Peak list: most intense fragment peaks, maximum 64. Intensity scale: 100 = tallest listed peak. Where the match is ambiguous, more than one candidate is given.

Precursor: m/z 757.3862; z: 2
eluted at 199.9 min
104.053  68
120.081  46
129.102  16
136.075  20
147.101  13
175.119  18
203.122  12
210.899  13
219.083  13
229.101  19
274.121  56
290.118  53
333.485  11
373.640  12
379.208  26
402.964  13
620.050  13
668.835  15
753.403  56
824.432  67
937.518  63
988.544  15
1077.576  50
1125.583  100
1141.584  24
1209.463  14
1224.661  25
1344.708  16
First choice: AAM[+15.9949]VGMLANFLGFR [0.95]
PTMs: oxidation on M3
Formula: C68H108N18O17S2
Calculated mass: 1512.7581 Da
Mass error: -0.2 ppm
Intensity explained: 60%
Cleavages seen: 7 of 13
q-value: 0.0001
From protein: Angiotensinogen (AGT, G7MFR4)
Location: 103-116
Neutral mass: 1512.758 Da
Order not shown by the fragments: A1-M3, G5-M6, N9-L11, G12-F13
Annotation:
104.053  68 (imm(M))
120.081  46 (imm(F))
129.102  16 (?)
136.075  20 (?)
147.101  13 (?)
175.119  18 (y1)
203.122  12 (?)
210.899  13 (?)
219.083  13 (?)
229.101  19 (?)
274.121  56 (?)
290.118  53 (b3)
333.485  11 (?)
373.640  12 (?)
379.208  26 (y3)
402.964  13 (?)
620.050  13 (?)
668.835  15 (?)
753.403  56 (y6)
824.432  67 (y7)
937.518  63 (y8)
988.544  15 (?)
1077.576  50 (?)
1125.583  100 (y10)
1141.584  24 (?)
1209.463  14 (?)
1224.661  25 (y11)
1344.708  16 (?)

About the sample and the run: Organism: Macaca mulatta. The sample: material: cerebrospinal fluid. Enzyme used for proteolysis: trypsin. The measurements used Q Exactive as the mass spectrometer and HCD for fragmentation.